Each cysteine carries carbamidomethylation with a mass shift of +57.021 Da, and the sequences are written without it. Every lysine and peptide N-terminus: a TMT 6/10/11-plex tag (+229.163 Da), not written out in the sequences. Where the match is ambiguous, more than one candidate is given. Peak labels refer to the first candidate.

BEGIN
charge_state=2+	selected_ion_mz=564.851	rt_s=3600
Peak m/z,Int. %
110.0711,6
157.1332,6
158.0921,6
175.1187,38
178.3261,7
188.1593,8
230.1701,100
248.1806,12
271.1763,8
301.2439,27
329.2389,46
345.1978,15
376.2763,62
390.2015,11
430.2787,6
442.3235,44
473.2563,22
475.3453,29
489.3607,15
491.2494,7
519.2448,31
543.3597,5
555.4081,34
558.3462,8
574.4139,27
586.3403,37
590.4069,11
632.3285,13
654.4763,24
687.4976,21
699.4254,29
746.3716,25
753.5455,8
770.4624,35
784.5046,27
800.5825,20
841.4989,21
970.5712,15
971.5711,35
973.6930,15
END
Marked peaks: 175.12 -> y1 +R; 430.28 -> y4 +AAI; 543.36 -> y5 +L; 784.50 -> y7 +QL; 345.20 -> b1 +D; 473.26 -> b2 +Q; 586.34 -> b3 +L; 699.43 -> b4 +L; 770.46 -> b5 +A; 841.50 -> b6 +A; 158.09 -> y1-NH3; 271.18 -> y2-NH3; 558.35 -> a3; 230.17 -> tag ion
Proposed peptide: DQLLAAIR 0.99
Monoisotopic mass: 1127.6865 Da | Protein: Leiomodin-1 (LMOD1, P29536) | Location: 576-583 | Species: Homo sapiens | Measured neutral mass: 1127.687 Da | Residues the ladder does not order: none

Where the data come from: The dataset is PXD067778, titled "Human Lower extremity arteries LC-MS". The sample was obtained from Homo sapiens. Conditions of this sample: material: lower extremity artery. The proteins underwent trypsin digestion. Spectra were recorded on TripleTOF 5600 using HCD fragmentation.